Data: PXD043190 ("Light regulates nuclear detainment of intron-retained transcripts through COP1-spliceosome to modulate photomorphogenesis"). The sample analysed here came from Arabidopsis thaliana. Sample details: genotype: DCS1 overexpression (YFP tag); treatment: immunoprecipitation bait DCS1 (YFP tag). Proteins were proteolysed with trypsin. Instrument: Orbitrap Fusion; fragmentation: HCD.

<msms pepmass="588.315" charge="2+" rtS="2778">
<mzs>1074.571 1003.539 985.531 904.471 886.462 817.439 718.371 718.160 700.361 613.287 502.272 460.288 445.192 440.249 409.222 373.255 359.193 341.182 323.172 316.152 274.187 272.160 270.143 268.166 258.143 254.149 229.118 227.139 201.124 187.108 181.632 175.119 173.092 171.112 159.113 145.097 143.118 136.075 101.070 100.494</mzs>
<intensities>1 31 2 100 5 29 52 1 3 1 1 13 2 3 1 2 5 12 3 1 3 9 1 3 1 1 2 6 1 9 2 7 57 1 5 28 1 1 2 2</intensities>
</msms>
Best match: TAVSVEESVVR, near certain, 99%
Molecular formula: C49H86N14O19
Monoisotopic mass: 1174.6194 Da
Explained intensity: 94%
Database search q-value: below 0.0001
Interpreted peaks: 143.118 -> AV-CO internal, 145.097 -> a2, 159.113 -> VS-CO internal, 171.112 -> AV internal, 173.092 -> b2, 175.119 -> y1, 187.108 -> VS internal, 201.124 -> VE-CO internal, 229.118 -> VE internal, 254.149 -> b3-H2O, 258.143 -> AVS internal, 272.160 -> b3, 274.187 -> y2, 316.152 -> SVE internal, 341.182 -> b4-H2O, 359.193 -> b4, 373.255 -> y3, 409.222 -> y7^2, 440.249 -> b5-H2O, 445.192 -> SVEE internal, 460.288 -> y4, 502.272 -> y9^2, 700.361 -> y6-H2O, 718.371 -> y6, 817.439 -> y7, 886.462 -> y8-H2O, 904.471 -> y8, 985.531 -> y9-H2O, 1003.539 -> y9, 1074.571 -> y10